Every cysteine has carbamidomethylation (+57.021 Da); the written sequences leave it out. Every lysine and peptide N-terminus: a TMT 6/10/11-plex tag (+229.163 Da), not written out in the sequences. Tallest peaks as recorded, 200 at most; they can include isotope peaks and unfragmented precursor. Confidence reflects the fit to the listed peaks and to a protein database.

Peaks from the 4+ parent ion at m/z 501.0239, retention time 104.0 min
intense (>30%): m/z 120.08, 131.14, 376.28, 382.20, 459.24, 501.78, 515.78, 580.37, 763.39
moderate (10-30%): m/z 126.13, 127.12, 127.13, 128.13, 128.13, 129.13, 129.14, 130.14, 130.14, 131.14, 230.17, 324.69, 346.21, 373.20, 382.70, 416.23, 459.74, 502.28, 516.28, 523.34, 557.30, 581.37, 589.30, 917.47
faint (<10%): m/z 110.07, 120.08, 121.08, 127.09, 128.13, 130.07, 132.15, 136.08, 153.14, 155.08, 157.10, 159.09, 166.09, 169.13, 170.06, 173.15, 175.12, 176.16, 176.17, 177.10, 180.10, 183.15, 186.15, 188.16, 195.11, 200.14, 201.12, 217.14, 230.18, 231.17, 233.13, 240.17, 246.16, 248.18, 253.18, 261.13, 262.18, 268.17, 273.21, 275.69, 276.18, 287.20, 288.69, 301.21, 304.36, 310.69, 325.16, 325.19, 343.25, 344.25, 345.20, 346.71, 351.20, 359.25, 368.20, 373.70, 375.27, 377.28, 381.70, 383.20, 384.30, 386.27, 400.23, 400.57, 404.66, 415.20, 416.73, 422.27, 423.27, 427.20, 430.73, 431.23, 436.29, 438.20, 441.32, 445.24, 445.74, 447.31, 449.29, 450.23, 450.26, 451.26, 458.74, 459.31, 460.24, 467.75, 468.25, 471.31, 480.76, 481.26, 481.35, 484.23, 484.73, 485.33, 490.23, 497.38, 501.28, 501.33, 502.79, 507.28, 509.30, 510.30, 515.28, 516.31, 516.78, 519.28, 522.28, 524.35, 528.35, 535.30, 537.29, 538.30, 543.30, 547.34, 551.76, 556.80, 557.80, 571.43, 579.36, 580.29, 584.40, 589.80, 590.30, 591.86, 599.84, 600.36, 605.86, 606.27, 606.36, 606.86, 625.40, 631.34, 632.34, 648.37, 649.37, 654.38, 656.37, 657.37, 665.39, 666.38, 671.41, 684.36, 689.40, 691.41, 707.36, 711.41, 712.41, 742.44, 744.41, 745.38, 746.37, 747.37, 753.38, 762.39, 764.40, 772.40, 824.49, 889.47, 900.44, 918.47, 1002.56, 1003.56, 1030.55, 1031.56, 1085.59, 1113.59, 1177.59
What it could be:
- RFDDPGLM[Oxidation]LMGFK: 0.99
Modifications: oxidation on M8; Chemical formula: C85[13C]8H147N19[15N]2O23S2; Monoisotopic mass: 2000.0629 Da; Precursor error: +1.8 ppm; Share of listed intensity explained: 73%; Bonds covered: 11 of 12; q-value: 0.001; Measured neutral mass: 2000.066 Da; Residues the ladder does not order: F2-D3
Fragment assignments: 120.08 = F immonium, 121.08 = F immonium isotope, 126.13 = reporter ion, 127.09 = internal-PG-CO, 127.12 = reporter ion, 127.13 = reporter ion, 128.13 = reporter ion, 128.13 = reporter ion, 128.13 = reporter ion, 129.13 = reporter ion, 129.14 = reporter ion, 130.14 = reporter ion, 130.14 = reporter ion, 131.14 = reporter ion, 131.14 = reporter ion, 132.15 = reporter ion isotope, 155.08 = internal-PG, 230.17 = intact tag, 231.17 = intact tag isotope, 233.13 = internal-LM[Oxidation]-CO, 261.13 = internal-LM[Oxidation], 262.18 = y2²⁺, 268.17 = internal-PGL, 324.69 = b3²⁺, 325.19 = b3²⁺ isotope, 359.25 = y1-NH3, 373.20 = b4-H2O²⁺, 373.70 = b4-H2O²⁺ isotope, 376.28 = y1, 377.28 = y1 isotope, 382.20 = b4²⁺, 382.70 = b4²⁺ isotope, 383.20 = b4²⁺ 2nd isotope, 386.27 = b1, 415.20 = internal-PGLM[Oxidation], 430.73 = b5²⁺, 431.23 = internal-GLM[Oxidation]L, 450.23 = b6-H2O²⁺, 459.24 = b6²⁺, 459.74 = b6²⁺ isotope, 460.24 = b6²⁺ 2nd isotope, 515.78 = b7²⁺, 516.28 = b7²⁺ isotope, 516.31 = b2-NH3, 516.78 = b7²⁺ 2nd isotope, 523.34 = y2, 524.35 = y2 isotope, 580.29 = b8-H2O²⁺, 580.37 = y3, 581.37 = y3 isotope, 589.30 = b8²⁺, 589.80 = b8²⁺ isotope, 590.30 = b8²⁺ 2nd isotope, 631.34 = b3-NH3, 632.34 = b3-NH3 isotope, 648.37 = b3, 649.37 = b3 isotope, 711.41 = y4, 712.41 = y4 isotope, 745.38 = b4-H2O, 746.37 = b4-NH3, 747.37 = b4-NH3 isotope, 763.39 = b4, 764.40 = b4 isotope, 824.49 = y5, 889.47 = a6, 900.44 = b6-NH3, 917.47 = b6, 918.47 = b6 isotope, 1002.56 = a7, 1003.56 = a7 isotope, 1030.55 = b7, 1031.56 = b7 isotope, 1113.59 = b8-CH4SO, 1177.59 = b8

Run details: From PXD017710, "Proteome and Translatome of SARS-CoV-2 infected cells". Sample organism: Homo sapiens. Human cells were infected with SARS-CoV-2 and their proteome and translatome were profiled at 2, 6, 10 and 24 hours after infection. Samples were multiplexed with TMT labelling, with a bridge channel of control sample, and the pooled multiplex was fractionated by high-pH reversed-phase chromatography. Conditions of this sample: run type: fraction series; material: cells; fraction: 7. Protease: trypsin. Fragment spectra were generated by HCD and measured on Q Exactive HF.